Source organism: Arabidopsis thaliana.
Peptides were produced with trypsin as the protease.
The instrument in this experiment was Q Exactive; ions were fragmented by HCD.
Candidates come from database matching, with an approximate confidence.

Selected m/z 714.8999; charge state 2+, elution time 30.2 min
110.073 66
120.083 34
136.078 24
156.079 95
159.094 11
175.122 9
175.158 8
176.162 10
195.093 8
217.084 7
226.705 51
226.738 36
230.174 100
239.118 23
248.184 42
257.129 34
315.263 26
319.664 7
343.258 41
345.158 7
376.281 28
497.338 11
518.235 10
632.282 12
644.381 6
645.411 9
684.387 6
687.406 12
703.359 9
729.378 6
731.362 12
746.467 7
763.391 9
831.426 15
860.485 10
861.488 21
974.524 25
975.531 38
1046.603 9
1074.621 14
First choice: [TMT6plex]-IPGFTDNVVTH 99%
Formula: C62[13C]4H102N15[15N]O19 | Explained intensity: 54% | Backbone bonds with an ion: 6 of 10 | Protein: Mitochondrial uncoupling protein 1 (PUMP1, O81845) | Residues: 207-217 | Species: Arabidopsis thaliana | Cleavage: one end was not made by the enzyme
Fragment ions: 156.079 -> y1; 257.129 -> y2; 343.258 -> b1; 497.338 -> b3; 860.485 -> b6; 974.524 -> b7; 239.118 -> y2-H2O; 315.263 -> a1; 217.084 -> int(TD); 518.235 -> int(PGFTD); 632.282 -> int(PGFTDN); 110.073 -> H immonium; 120.083 -> F immonium; 230.174 -> whole tag